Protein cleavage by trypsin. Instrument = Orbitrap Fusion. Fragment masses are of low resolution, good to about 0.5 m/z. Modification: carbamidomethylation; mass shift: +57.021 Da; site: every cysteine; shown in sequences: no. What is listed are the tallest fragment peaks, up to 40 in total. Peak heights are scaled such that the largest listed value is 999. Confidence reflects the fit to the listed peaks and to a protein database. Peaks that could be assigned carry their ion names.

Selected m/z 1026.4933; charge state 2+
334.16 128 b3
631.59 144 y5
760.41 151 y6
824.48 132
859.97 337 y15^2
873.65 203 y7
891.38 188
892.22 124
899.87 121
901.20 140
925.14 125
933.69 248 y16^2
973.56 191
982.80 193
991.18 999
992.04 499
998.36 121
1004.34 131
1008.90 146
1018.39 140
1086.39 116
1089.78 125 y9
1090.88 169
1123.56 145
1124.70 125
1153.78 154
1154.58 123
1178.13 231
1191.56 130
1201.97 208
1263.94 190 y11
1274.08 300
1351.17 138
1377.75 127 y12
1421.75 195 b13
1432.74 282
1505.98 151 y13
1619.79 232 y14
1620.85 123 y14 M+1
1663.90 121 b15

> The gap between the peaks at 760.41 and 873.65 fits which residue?
Gap: 113.24 | Match: leucine or isoleucine (L/I) | Residue mass: 113.08

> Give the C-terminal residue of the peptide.
Lysine (K)

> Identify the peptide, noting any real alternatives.
DAFVNQNSSSELELEIEK
Posterior probability: 0.99
Competing matches: none close